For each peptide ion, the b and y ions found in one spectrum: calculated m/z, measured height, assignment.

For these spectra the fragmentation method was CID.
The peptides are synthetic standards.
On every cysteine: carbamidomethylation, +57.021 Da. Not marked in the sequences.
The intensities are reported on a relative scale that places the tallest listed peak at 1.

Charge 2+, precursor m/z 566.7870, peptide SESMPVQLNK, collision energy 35
217.082,0.14(b2) 261.156,0.04(y2) 304.114,0.14(b3) 349.713,0.06(y6²⁺)
374.240,0.06(y3) 435.154,0.11(b4) 458.750,0.07(y8²⁺) 502.298,0.07(y4)
523.271,0.01(y9²⁺) 532.207,0.01(b5) 601.367,0.02(y5) 631.276,0.03(b6)
698.420,1.00(y6) 759.334,0.04(b7) 829.460,0.11(y7) 872.418,0.03(b8)
916.492,0.51(y8) 986.461,0.04(b9)

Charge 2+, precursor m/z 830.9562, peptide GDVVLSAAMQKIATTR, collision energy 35
272.124,0.04(b3) 371.193,0.09(b4) 377.214,0.07(y3) 448.251,0.09(y4)
484.277,0.04(b5) 510.287,0.02(y9²⁺) 545.805,0.04(y10²⁺) 561.336,0.11(y5)
571.309,0.15(b6) 589.322,0.09(y11²⁺) 607.334,0.04(b12²⁺) 642.346,0.11(b7)
642.853,0.07(b13²⁺) 645.864,0.13(y12²⁺) 689.430,0.15(y6) 693.376,0.74(b14²⁺)
695.398,0.17(y13²⁺) 713.383,0.15(b8) 743.900,0.11(b15²⁺) 744.932,0.24(y14²⁺)
802.445,1.00(y15²⁺) 817.489,0.17(y7) 844.423,0.04(b9) 948.530,0.26(y8)
972.482,0.07(b10) 1019.567,0.26(y9) 1090.604,0.17(y10) 1100.577,0.04(b11)
1177.636,0.35(y11) 1213.661,0.11(b12) 1284.698,0.09(b13) 1290.720,0.11(y12)
1385.746,0.02(b14) 1486.793,0.07(b15) 1488.857,0.07(y14)

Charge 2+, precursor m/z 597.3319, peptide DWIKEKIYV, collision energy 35
272.150,0.02(b4²⁺) 281.150,0.25(y2) 302.114,0.38(b2) 390.237,0.02(y6²⁺)
394.234,0.02(y3) 415.198,0.10(b3) 446.779,0.12(y7²⁺) 457.261,0.03(b7²⁺)
522.329,0.07(y4) 538.792,1.00(b8²⁺) 539.818,0.44(y8²⁺) 543.293,0.02(b4)
651.371,0.14(y5) 672.335,0.06(b5) 779.466,0.39(y6) 800.430,0.12(b6)
892.550,0.28(y7) 913.514,0.36(b7) 1076.578,0.09(b8) 1078.630,0.02(y8)

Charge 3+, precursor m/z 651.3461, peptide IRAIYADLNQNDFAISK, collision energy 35
234.145,0.29(y2) 270.192,0.01(b2) 347.229,0.10(y3) 402.224,0.06(b7²⁺)
418.266,0.12(y4) 454.314,0.05(b4) 458.766,0.16(b8²⁺) 461.735,0.10(y8²⁺)
515.788,0.13(b9²⁺) 518.757,0.25(y9²⁺) 565.334,0.11(y5) 575.299,0.11(y10²⁺)
579.817,0.38(b10²⁺) 617.377,0.04(b5) 632.812,0.11(y11²⁺) 636.838,0.18(b11²⁺)
680.361,0.12(y6) 688.414,0.09(b6) 694.352,0.09(b12²⁺) 749.862,0.04(y13²⁺)
767.886,0.08(b13²⁺) 794.404,0.45(y7) 803.441,0.53(b7) 859.947,1.00(b15²⁺)
903.463,0.10(b16²⁺) 916.525,0.22(b8) 922.463,0.17(y8) 1030.568,0.09(b9)
1036.506,0.13(y9) 1158.627,0.01(b10)

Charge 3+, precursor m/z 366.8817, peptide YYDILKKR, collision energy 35
175.119,0.03(y1) 272.700,0.02(y4²⁺) 303.214,0.03(y2) 327.134,0.04(b2)
329.242,0.16(y5²⁺) 386.756,0.44(y6²⁺) 431.309,0.03(y3) 442.161,0.03(b3)
468.287,1.00(y7²⁺) 544.393,0.03(y4)

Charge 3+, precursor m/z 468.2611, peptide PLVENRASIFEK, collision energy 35
211.144,0.07(b2) 310.213,0.02(b3) 434.238,0.01(b8²⁺) 439.255,0.03(b4)
482.764,0.16(y8²⁺) 490.780,0.02(b9²⁺) 547.285,0.12(y9²⁺) 564.314,0.02(b10²⁺)
596.820,1.00(y10²⁺) 628.835,0.05(b11²⁺) 653.362,0.37(y11²⁺)

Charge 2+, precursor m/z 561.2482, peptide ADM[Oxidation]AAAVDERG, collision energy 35
232.140,0.01(y2) 334.107,0.07(b3) 359.180,0.03(y7²⁺) 361.183,0.19(y3)
405.144,0.11(b4) 468.216,0.30(y9²⁺) 476.210,1.00(y4) 523.732,0.38(b10²⁺)
525.730,0.09(y10²⁺) 547.218,0.29(b6) 575.278,0.43(y5) 646.286,0.85(b7)
717.353,0.28(y7) 761.313,0.09(b8) 788.390,0.22(y8) 890.356,0.02(b9)
935.425,0.02(y9)

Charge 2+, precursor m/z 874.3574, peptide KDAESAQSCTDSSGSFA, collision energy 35
315.166,0.02(b3) 324.155,0.03(y3) 381.177,0.03(y4) 409.188,0.01(b8²⁺)
444.209,0.12(b4) 468.209,0.06(y5) 531.241,0.10(b5) 555.241,0.10(y6)
597.241,0.02(b11²⁺) 602.278,0.28(b6) 640.757,0.05(b12²⁺) 670.268,0.10(y7)
684.273,0.02(b13²⁺) 712.783,0.14(b14²⁺) 730.337,0.65(b7) 756.299,0.31(b15²⁺)
771.316,0.20(y8) 817.369,0.24(b8) 829.834,1.00(b16²⁺) 931.346,0.19(y9)
977.399,0.20(b9) 1018.378,0.62(y10) 1078.447,0.19(b10) 1146.437,0.35(y11)
1193.474,0.35(b11) 1217.474,0.15(y12) 1280.506,0.17(b12) 1304.506,0.17(y13)
1367.538,0.21(b13) 1424.559,0.09(b14) 1433.549,0.03(y14) 1504.586,0.01(y15)
1511.591,0.15(b15)

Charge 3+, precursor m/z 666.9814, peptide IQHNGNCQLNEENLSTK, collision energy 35
224.642,0.01(y4²⁺) 242.150,0.06(b2) 335.193,0.03(y3) 467.727,0.02(y8²⁺)
476.706,0.02(b8²⁺) 493.252,0.01(b4) 524.269,0.04(y9²⁺) 533.248,0.07(b9²⁺)
550.273,0.01(b5) 562.320,0.02(y5) 588.299,0.02(y10²⁺) 590.270,0.04(b10²⁺)
654.791,0.04(b11²⁺) 691.362,0.05(y6) 776.334,0.01(b13²⁺) 820.405,0.07(y7)
824.347,0.03(b7) 832.876,0.03(b14²⁺) 879.397,1.00(y15²⁺) 934.448,0.13(y8)
952.405,0.02(b8) 1047.532,0.04(y9)

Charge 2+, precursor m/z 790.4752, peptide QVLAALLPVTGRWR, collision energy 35
228.134,0.02(b2) 341.218,0.09(b3) 361.198,0.07(y2) 412.255,0.05(b4)
436.248,0.07(y7²⁺) 483.293,0.11(b5) 492.791,0.05(y8²⁺) 517.299,0.02(y3)
549.333,0.07(y9²⁺) 574.321,0.07(y4) 584.851,0.07(y10²⁺) 596.377,0.18(b6)
610.380,0.04(b12²⁺) 620.370,0.12(y11²⁺) 675.369,0.12(y5) 676.912,0.27(y12²⁺)
703.419,0.06(b13²⁺) 709.461,0.11(b7) 726.446,0.18(y13²⁺) 774.437,0.15(y6)
806.513,0.02(b8) 871.490,1.00(y7) 905.582,0.04(b9) 984.574,0.32(y8)
1006.630,0.02(b10) 1063.651,0.02(b11) 1097.658,0.18(y9) 1168.695,0.13(y10)
1219.752,0.08(b12) 1239.732,0.11(y11) 1352.816,0.07(y12) 1405.831,0.18(b13)
1451.885,0.02(y13)